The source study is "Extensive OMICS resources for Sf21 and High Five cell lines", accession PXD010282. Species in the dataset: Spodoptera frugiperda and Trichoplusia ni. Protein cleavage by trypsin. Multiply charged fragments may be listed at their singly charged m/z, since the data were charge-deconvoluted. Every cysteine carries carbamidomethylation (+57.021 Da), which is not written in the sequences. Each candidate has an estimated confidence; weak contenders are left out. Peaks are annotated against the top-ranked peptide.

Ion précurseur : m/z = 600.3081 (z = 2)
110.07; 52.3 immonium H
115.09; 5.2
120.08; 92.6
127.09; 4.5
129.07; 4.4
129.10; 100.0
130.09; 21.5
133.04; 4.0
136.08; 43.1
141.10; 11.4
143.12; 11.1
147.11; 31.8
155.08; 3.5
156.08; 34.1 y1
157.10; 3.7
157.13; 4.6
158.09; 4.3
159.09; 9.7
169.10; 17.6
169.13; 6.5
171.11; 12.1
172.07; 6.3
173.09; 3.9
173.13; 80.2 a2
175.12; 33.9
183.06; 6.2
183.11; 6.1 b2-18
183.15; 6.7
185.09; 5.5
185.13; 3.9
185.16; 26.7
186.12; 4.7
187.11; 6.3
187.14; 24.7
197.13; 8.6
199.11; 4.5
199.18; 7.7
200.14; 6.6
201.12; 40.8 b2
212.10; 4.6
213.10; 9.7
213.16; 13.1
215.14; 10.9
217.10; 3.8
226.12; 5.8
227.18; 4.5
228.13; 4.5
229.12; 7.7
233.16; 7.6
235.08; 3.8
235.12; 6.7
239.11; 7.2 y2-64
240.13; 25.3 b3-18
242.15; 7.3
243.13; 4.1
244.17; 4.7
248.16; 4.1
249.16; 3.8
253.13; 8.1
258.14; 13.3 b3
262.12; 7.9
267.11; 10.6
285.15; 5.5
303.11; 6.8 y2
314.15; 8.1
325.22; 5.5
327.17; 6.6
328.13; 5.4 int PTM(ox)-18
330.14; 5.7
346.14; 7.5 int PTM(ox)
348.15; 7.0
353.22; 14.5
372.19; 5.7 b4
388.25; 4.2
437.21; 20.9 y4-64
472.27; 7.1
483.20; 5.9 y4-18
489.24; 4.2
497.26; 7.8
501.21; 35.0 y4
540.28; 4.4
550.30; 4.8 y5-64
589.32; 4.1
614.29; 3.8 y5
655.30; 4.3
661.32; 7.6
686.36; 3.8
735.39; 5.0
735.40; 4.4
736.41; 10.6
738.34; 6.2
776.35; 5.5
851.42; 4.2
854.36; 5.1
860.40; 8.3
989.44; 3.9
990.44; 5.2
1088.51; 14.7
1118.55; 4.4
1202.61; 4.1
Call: SLGNITLPTM(ox)H
Match confidence: firm
Chemical formula: C51H86N14O17S
Theoretical neutral mass: 1198.6016 Da
Precursor error: +0.0 ppm
Share of listed intensity explained: 29%
Backbone bonds with an ion: 7 of 10
Protein: BRISC and BRCA1-A complex member 2 (LOC126911969, A0A2H1VI71)
Precursor neutral mass: 1198.602 Da